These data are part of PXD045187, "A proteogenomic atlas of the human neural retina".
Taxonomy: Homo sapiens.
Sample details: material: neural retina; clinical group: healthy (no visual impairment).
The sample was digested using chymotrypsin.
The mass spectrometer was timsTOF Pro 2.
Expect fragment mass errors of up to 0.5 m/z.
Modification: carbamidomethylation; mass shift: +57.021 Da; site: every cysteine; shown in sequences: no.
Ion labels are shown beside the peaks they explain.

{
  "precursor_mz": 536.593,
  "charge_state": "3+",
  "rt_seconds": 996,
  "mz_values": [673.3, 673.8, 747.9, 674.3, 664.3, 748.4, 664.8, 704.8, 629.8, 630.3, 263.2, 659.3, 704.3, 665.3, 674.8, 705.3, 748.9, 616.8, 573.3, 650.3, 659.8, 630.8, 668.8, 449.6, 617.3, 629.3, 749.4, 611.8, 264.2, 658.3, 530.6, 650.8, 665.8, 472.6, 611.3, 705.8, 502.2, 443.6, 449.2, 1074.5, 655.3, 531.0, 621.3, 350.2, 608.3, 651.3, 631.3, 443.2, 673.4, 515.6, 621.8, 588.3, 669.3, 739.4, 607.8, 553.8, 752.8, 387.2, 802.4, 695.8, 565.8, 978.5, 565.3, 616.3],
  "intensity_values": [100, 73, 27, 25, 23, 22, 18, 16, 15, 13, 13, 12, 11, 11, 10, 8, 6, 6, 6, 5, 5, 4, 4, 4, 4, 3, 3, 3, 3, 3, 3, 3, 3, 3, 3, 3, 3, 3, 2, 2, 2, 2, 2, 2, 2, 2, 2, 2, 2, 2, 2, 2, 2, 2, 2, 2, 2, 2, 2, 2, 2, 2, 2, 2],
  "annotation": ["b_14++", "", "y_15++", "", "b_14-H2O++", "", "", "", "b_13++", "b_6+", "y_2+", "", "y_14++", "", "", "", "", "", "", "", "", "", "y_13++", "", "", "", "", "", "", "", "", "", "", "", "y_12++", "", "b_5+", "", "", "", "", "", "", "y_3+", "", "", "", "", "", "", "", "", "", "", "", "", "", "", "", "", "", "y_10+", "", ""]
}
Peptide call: LSADDKASGRGAESPF
Reliability: near certain, 99%
Could also be: nothing close
Calculated monoisotopic mass: 1606.7587 Da
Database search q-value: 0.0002
Precursor neutral mass: 1606.757 Da
Order not fixed by the main ion series: A7-E13, P15-F16